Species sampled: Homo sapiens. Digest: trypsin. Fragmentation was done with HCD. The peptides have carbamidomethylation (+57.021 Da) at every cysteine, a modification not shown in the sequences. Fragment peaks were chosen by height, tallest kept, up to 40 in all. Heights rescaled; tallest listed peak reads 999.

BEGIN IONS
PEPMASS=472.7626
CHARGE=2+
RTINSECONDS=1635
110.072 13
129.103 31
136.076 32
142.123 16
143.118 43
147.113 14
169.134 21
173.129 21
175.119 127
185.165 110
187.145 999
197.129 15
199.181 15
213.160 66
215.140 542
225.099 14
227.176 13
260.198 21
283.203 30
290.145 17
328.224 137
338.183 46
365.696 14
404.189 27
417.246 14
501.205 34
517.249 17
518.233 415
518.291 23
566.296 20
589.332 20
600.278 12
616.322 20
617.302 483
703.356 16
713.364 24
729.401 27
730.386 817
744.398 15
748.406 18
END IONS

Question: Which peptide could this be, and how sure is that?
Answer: TLLVNNN[Deamidated]R
P(correct): 0.98

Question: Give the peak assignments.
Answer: 175.119 y1 | 290.145 y2 | 404.189 y3 | 518.233 y4 | 617.302 y5 | 730.386 y6 | 365.696 y6²⁺ | 215.140 b2 | 328.224 b3 | 501.205 y4-NH3 | 600.278 y5-NH3 | 713.364 y6-NH3 | 197.129 b2-H2O | 187.145 a2 | 185.165 internal LV-CO | 199.181 internal LL-CO | 213.160 internal LV | 227.176 internal LL

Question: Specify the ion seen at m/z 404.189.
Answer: Assignment for m/z 404.189: y3, i.e. the last 3 residues (NNR), charge 1+.

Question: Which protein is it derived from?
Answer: U2 small nuclear ribonucleoprotein A' (SNRPA1, P09661), residues 68 to 75.

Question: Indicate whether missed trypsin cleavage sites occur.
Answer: None present.